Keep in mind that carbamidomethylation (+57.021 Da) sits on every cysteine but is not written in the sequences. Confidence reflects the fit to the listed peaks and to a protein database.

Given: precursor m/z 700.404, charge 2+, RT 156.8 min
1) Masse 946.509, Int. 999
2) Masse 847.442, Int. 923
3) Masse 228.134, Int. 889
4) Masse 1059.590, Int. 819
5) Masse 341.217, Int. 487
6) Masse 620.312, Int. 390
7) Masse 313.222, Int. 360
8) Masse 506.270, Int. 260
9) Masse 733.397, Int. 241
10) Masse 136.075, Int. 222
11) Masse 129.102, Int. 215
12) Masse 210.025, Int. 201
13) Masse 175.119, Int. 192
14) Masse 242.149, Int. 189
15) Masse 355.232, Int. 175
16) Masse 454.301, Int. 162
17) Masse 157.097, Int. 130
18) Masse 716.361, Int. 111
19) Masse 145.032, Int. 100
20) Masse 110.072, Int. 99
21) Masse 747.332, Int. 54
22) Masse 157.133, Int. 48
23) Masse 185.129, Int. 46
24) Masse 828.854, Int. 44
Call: VGAILVNINPAYR - 99%
PTMs: none | Formula: C64H106N18O17 | Cleavages seen: 9 of 12 | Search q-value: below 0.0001 | Precursor neutral mass: 1398.793 Da | Order taken from the database: V1-G2, P10-Y12
Explained peaks: a2+ = 129.102, immonium Y = 136.075, b2+ = 157.097, internal AI-CO = 157.133, y1+ = 175.119, internal AI = 185.129, b3+ = 228.134, internal GAI = 242.149, a4+ = 313.222, b4+ = 341.217, internal GAIL = 355.232, b5+ = 454.301, y4+ = 506.270, y5+ = 620.312, y6+ = 733.397, y7+ = 847.442, y8+ = 946.509, y9+ = 1059.590

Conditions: The sample material stems from Pseudomonas putida KT2440. Sample details: strain: PaW85 (KT2440 isogenic); material: whole cells; genotype: truA deletion; medium: M9 glucose + casamino acids; time: mid-log phase. The digesting enzyme was trypsin. Instrument = LTQ Orbitrap XL.